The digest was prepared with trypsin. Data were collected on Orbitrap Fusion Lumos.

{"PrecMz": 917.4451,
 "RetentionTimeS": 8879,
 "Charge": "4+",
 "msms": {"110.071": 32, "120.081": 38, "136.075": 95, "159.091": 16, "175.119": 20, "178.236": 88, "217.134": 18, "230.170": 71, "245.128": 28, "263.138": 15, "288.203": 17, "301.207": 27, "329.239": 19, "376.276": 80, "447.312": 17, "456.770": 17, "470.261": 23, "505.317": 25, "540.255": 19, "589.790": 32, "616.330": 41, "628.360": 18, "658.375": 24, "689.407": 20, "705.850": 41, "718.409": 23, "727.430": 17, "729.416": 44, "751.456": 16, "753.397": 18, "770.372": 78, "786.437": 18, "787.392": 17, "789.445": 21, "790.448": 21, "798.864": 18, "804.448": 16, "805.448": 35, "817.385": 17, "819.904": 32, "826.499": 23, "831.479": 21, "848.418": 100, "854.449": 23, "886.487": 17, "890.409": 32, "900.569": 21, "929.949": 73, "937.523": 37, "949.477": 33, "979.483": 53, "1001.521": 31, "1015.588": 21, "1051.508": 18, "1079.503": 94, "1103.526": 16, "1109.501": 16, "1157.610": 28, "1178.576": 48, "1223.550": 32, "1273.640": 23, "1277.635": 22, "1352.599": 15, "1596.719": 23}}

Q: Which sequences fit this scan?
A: (tmt)-VADEMDVNIGHEVGYVIPFENC(cam)C(cam)ASETILR (0.99)

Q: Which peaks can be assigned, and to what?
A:
ion	m/z
H immonium	110.071
F immonium	120.081
Y immonium	136.075
y1	175.119
int. PF-CO	217.134
tag ion	230.170
int. PF	245.128
int. YV	263.138
y2	288.203
b1	329.239
b11 2+	705.850
y6	718.409
b12 2+	770.372
y7	789.445
y7 isotope	790.448
y13 2+	798.864
b13 2+	819.904
b14 2+	848.418
b6	890.409
b15 2+	929.949
y8	949.477
b16 2+	979.483
b8	1103.526
y9	1109.501
y10	1223.550
b10	1273.640
y11	1352.599
y13	1596.719

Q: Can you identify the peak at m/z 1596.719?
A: m/z 1596.719 represents y13, namely the last 13 residues (PFENCCASETILR), charge 1+.

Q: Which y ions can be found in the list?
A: y1, y2, y6, y7, y8, y9, y10, y11 and y13.